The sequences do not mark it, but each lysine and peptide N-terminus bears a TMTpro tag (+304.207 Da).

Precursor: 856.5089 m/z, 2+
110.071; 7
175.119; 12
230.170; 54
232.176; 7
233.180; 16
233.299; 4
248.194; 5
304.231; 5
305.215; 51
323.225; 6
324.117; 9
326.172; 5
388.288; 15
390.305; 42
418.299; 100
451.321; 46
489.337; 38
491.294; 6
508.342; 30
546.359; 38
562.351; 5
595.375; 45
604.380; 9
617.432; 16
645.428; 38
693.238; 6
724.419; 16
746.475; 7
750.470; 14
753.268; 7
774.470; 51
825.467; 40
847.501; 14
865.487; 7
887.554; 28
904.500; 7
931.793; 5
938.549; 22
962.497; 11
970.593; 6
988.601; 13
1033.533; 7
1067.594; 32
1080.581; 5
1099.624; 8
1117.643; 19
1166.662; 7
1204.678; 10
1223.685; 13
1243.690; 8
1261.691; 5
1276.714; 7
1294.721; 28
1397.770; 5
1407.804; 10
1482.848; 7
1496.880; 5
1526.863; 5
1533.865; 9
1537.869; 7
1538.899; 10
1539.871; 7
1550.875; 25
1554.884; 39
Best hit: LAGVELTESGK
Confidence: 99%
Molecular formula: C63[13C]14H132N14[15N]4O24 | Intensity explained: 68% | Bond coverage: 10 of 10 | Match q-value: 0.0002 | Precursor neutral mass: 1711.003 Da
Assigned peaks: b1+ at 418.299; intact tag at 305.215; b5+ at 774.470; y1+ at 451.321; y3+ at 595.375; a1+ at 390.305; y5+ at 825.467; b2+ at 489.337; b3+ at 546.359; b4+ at 645.428; y7+ at 1067.594; y2+ at 508.342; b6+ at 887.554; y10+ at 1294.721; y6+ at 938.549; b8+ at 1117.643; a4+ at 617.432; y4+ at 724.419; parent-H2O++ at 847.501; b7+ at 988.601; y9+ at 1223.685; b9+ at 1204.678; b10-H2O+ at 1243.690; y8+ at 1166.662; a5+ at 746.475; y10-H2O+ at 1276.714; b7-H2O+ at 970.593; b10+ at 1261.691

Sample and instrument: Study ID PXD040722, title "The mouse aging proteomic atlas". In terms of species, the sample is from Mus musculus. Protease: trypsin. The mass spectrometer was Orbitrap Fusion Lumos.